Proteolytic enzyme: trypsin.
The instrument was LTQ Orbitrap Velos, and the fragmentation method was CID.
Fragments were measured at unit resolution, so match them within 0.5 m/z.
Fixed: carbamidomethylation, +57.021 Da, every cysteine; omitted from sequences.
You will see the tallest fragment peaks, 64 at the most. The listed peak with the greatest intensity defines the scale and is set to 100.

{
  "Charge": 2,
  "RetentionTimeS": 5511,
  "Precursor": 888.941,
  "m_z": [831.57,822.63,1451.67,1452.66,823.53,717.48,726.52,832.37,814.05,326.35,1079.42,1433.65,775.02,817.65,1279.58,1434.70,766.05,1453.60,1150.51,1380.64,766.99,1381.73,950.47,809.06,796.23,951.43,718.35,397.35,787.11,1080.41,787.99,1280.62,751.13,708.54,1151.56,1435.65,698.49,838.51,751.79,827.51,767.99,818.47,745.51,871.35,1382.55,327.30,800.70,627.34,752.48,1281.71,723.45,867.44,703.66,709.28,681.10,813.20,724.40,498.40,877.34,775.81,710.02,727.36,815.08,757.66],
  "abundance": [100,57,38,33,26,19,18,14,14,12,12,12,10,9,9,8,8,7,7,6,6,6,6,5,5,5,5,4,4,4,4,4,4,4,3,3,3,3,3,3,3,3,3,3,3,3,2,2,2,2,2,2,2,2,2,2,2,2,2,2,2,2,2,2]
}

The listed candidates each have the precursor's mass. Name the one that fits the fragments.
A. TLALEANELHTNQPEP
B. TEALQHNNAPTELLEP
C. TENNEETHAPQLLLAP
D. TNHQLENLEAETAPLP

D

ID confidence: very strong
Identified fragments:
326.35: y3
397.35: y4
498.40: y5
627.34: y6
698.49: y7
717.48: b13-H2O++
723.45: b6
726.52: b13++
775.02: b14++
822.63: b15-H2O++
827.51: y8
831.57: b15++
838.51: y15++
950.47: b8
1079.42: b9
1080.41: b9 13C
1150.51: b10
1151.56: b10 13C
1279.58: b11
1280.62: b11 13C
1380.64: b12
1381.73: b12 13C
1433.65: b13-H2O
1434.70: b13-H2O 13C
1451.67: b13
1452.66: b13 13C